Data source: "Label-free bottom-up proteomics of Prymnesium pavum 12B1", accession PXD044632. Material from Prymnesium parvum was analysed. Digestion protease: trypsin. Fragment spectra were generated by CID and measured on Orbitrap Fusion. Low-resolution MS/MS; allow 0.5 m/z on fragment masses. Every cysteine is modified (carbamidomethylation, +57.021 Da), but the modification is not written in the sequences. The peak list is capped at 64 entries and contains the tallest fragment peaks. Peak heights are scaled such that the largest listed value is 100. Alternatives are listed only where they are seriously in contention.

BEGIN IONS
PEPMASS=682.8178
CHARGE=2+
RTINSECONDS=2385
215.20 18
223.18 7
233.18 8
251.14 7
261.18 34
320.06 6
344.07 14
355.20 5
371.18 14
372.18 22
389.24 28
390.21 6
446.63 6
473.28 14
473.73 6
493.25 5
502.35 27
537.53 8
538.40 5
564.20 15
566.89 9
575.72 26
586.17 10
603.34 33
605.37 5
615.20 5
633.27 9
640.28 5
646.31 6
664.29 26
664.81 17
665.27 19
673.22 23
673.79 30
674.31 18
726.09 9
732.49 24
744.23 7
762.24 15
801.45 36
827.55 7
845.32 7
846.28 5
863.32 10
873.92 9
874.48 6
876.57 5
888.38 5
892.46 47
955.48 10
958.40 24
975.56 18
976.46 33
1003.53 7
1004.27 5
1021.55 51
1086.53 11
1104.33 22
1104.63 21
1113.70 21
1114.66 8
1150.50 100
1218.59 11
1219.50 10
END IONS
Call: TLEECETLQNK
Certainty: confident
Chemical formula: C55H93N15O23S
Precursor error: -5.8 ppm
Share of listed intensity explained: 66%
Source protein: Iron-sulfur cluster assembly protein (AB1Y20_004087, A0AB34J8W4)
Location: 102-112
Organism: Prymnesium parvum
Observed mass: 1363.621 Da
Order not fixed by the main ion series: T1-L2
Peak annotations: 215.20 b2, 261.18 y2, 344.07 b3, 371.18 y3-H2O, 372.18 y3-NH3, 389.24 y3, 390.21 y3 isotope, 473.28 b4, 502.35 y4, 566.89 y9-H2O²⁺, 575.72 y9²⁺, 603.34 y5, 605.37 a5, 615.20 b5-H2O, 633.27 b5, 673.79 prec-H2O²⁺, 732.49 y6, 744.23 b6-H2O, 762.24 b6, 845.32 b7-H2O, 846.28 b7-H2O isotope, 863.32 b7, 874.48 y7-H2O, 892.46 y7, 958.40 b8-H2O, 976.46 b8, 1003.53 y8-H2O, 1021.55 y8, 1086.53 b9-H2O, 1104.63 b9, 1150.50 y9, 1218.59 b10, 1219.50 b10 isotope